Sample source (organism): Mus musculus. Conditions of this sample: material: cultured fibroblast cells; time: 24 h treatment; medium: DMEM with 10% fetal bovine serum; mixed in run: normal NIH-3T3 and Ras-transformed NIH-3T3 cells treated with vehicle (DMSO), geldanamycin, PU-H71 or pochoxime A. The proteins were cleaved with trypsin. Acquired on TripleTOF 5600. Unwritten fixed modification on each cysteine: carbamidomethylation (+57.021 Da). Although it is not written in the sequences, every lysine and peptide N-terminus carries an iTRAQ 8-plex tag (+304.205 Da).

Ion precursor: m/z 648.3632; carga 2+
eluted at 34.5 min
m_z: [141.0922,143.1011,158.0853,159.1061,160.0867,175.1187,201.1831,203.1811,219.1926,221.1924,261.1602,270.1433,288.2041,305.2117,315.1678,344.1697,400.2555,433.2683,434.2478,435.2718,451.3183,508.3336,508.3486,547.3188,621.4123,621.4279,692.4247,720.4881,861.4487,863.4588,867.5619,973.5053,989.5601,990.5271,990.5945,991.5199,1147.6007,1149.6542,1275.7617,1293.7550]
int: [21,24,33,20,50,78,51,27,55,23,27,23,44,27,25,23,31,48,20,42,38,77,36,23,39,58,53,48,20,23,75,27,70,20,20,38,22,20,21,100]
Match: QLAEDFLR
Match confidence: 99%
Could also be: -
Modifications: only the fixed ones
Molecular formula: C51[13C]7H94N15[15N]O17
Precursor error: -5.4 ppm
Cleavages seen: 4 of 7
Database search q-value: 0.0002
Measured neutral mass: 1294.712 Da
Order taken from the database: L2-D5
Peak annotations:
175.1187	y1
288.2041	y2
305.2117	cleaved tag
433.2683	b1
435.2718	y3
861.4487	b5
863.4588	y7
990.5271	b6-H2O
991.5199	b6-NH3